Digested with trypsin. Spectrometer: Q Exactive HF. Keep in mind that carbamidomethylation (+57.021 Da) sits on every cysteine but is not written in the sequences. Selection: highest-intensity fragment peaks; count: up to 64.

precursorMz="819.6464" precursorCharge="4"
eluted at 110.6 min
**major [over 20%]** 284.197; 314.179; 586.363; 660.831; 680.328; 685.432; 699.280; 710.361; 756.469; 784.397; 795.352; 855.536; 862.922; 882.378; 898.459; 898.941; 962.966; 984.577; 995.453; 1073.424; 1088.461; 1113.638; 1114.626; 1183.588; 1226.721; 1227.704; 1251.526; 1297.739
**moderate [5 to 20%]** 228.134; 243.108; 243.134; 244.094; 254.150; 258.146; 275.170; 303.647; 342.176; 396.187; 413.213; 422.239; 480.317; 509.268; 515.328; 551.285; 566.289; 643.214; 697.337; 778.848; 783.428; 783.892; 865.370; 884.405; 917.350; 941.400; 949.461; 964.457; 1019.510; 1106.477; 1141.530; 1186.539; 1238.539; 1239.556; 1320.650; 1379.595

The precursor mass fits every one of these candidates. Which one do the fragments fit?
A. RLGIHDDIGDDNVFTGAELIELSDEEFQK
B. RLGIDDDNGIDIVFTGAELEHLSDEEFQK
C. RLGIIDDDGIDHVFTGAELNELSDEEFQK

C fits best.

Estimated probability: 99%
Ion assignments: 258.146 = y2-NH3, 275.170 = y2, 284.197 = int. LGI, 422.239 = y3, 551.285 = y4, 660.831 = b12++, 680.328 = y5, 710.361 = b13++, 783.428 = b7, 783.892 = b14++, 795.352 = y6, 862.922 = b16++, 865.370 = y7-NH3, 882.378 = y7, 898.459 = b8, 962.966 = b18++, 995.453 = y8, 1019.510 = b19++, 1106.477 = y9-H2O, 1183.588 = b11, 1238.539 = y10, 1320.650 = b12
Probably mixed in: AGNVALEEVAVALNIR (2+, m/z 819.96): 243.108 = b3, 342.176 = b4, 413.213 = b5, 515.328 = y4, 586.363 = y5, 685.432 = y6, 756.469 = y7, 855.536 = y8, 984.577 = y9, 1297.739 = y12